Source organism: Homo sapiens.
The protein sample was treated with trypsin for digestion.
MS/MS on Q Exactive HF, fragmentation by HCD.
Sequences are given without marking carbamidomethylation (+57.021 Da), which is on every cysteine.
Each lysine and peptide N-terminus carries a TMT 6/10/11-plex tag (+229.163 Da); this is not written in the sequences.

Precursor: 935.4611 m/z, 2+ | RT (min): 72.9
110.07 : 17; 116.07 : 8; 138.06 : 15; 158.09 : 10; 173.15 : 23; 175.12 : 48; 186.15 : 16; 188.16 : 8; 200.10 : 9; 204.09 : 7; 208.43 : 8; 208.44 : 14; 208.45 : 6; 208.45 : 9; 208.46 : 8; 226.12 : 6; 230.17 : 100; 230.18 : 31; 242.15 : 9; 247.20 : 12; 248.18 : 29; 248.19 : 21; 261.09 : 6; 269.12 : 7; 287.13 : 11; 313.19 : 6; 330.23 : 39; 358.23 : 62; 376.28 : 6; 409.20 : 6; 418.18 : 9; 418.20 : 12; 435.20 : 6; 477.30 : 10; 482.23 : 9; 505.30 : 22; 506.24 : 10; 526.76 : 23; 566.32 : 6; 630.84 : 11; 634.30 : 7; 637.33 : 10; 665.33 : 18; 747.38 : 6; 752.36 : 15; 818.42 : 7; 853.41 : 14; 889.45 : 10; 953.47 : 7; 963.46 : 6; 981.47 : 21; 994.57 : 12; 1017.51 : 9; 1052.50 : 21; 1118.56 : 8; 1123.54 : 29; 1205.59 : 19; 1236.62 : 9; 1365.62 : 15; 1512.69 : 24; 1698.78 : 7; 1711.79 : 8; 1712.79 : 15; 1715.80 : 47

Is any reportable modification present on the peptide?
Negative.

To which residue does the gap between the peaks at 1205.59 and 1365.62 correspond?
It works out to 160.03, which fits cysteine (C) with carbamidomethylation (residue mass 160.03).

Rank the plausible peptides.
QFCSTQAALQAMER
Posterior probability: 99%

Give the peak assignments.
{"158.09": "y1-NH3", "175.12": "y1", "200.10": "QA internal", "230.17": "whole tag", "242.15": "LQ internal", "261.09": "ME internal", "287.13": "y2-NH3", "313.19": "ALQ internal", "330.23": "a1", "358.23": "b1", "418.18": "y3-NH3", "435.20": "y3", "477.30": "a2", "505.30": "b2", "506.24": "y4", "634.30": "y5", "637.33": "a3", "665.33": "b3", "747.38": "y6", "752.36": "b4", "818.42": "y7", "853.41": "b5", "889.45": "y8", "953.47": "a6", "963.46": "b6-H2O", "981.47": "b6", "1017.51": "y9", "1052.50": "b7", "1118.56": "y10", "1123.54": "b8", "1205.59": "y11", "1236.62": "b9", "1365.62": "y12", "1512.69": "y13"}

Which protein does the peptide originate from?
Nuclear mitotic apparatus protein 1 (NUMA1, Q14980), residues 959 to 972.